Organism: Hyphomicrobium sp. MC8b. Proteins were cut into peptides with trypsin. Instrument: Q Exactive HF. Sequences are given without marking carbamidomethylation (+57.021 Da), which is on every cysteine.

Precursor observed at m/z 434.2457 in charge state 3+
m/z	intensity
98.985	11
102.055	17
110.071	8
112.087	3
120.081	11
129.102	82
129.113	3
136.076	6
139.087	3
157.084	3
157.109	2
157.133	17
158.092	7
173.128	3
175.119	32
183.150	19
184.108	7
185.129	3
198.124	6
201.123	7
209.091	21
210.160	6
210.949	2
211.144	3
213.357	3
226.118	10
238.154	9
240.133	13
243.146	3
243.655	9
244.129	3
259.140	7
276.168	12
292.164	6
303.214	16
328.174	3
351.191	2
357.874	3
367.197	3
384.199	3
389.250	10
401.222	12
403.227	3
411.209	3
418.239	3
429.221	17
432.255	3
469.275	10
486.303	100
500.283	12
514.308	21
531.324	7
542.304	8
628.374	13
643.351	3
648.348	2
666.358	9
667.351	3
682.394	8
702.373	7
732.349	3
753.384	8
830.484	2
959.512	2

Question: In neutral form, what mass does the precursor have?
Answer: 1299.715 Da, the result of (m/z minus 1.00728) times 3.

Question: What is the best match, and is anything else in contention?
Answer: NKVEKTDPLTR, 0.95

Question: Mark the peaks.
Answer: y1 175.12, y2 276.17, y3 389.25, y4 486.30, y4 2+ 243.66, y6 702.37, y7 830.48, y8 959.51, b2 243.15, y1-H2O 157.11, y1-NH3 158.09, y2-NH3 259.14, y4-NH3 469.28, y5-H2O 2+ 292.16, b2-NH3 226.12, b6-H2O 682.39, immonium E 102.06, immonium R-NH3 112.09, immonium R 129.11

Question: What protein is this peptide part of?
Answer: Parvulin-like PPIase (SAMN04488557_3909, A0A1I7NWB2, Hyphomicrobium facile), residues 521 to 531.

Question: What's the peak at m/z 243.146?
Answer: The ion at m/z 243.146 is b2, corresponding to the first 2 residues (NK), charge 1+.

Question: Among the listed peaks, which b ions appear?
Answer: b2.

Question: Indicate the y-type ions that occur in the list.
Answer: y1, y2, y3, y4, y6, y7 and y8.